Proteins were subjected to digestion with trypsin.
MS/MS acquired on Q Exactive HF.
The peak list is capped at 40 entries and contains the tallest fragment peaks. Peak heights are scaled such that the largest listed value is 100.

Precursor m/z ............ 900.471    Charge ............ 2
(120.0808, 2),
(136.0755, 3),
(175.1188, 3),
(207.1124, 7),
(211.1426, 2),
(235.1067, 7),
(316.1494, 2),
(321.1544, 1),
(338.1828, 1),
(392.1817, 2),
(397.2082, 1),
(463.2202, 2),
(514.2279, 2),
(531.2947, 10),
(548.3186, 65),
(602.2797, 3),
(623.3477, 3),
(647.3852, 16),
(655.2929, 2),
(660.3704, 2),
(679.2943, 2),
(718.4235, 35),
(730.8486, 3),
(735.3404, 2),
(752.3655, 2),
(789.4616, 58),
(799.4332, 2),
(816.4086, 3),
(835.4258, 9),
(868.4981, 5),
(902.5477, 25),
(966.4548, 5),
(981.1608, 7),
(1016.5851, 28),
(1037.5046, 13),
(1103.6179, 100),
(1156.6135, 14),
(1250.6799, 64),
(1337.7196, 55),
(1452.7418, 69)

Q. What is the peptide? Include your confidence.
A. AYLDSFSNLAAVPLYR, probability 99%

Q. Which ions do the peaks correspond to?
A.
ion	m/z
y1	175.1188
y2	338.1828
y4	548.3186
y5	647.3852
y6	718.4235
y7	789.4616
y8	902.5477
y9	1016.5851
y10	1103.6179
y11	1250.6799
y12	1337.7196
y13	1452.7418
b2	235.1067
b4	463.2202
y2-NH3	321.1544
y4-NH3	531.2947
a2	207.1124
int. PL	211.1426
int. LDS	316.1494
int. YLD	392.1817
imm. F	120.0808
imm. Y	136.0755

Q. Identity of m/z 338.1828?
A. The ion y2 gives the peak at m/z 338.1828; it corresponds to the last 2 residues (YR), charge 1+.

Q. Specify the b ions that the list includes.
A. b2 and b4.

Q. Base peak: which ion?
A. Identity of m/z 1103.6179: y10 - the last 10 residues (SNLAAVPLYR), charge 1+.

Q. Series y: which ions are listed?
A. y1, y2, y4, y5, y6, y7, y8, y9, y10, y11, y12 and y13.